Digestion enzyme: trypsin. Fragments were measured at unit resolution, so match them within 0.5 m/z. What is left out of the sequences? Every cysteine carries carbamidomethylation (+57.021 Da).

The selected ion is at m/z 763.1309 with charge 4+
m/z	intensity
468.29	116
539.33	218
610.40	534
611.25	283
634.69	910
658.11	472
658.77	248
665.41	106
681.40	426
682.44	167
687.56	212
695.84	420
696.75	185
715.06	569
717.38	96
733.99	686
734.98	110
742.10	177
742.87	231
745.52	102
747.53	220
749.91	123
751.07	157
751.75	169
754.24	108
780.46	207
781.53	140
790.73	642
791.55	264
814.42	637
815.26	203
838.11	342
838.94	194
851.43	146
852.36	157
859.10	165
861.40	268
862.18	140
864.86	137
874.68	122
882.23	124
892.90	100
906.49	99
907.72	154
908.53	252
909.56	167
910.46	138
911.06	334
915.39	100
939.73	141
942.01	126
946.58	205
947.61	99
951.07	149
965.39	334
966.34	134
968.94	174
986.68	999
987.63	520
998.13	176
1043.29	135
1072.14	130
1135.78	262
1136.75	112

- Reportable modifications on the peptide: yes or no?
  Yes. What should be reported: oxidation on M28.

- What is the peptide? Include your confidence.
  #1 IHDTCGVNNLHGMPGILAAIGGAVAAAM(ox)SSK (firm, 99%)

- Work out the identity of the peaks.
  [(986.68, "b19++"), (634.69, "b18+++"), (733.99, "b22+++"), (790.73, "b24+++"), (814.42, "b25+++"), (715.06, "b21+++ or y16-H2O++"), (610.40, "y6"), (658.11, "b19+++"), (681.40, "y7"), (695.84, "b20+++"), (838.11, "b26+++"), (965.39, "y11"), (611.25, "y6 13C"), (1135.78, "b23++"), (908.53, "y10"), (539.33, "y5"), (780.46, "y8"), (909.56, "y10 13C"), (682.44, "y7 13C"), (859.10, "b16++"), (951.07, "b18++"), (851.43, "y9"), (1043.29, "b20++"), (966.34, "y11 13C"), (468.29, "y4")]

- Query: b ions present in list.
  b16, b18, b19, b20, b22, b23, b24, b25 and b26.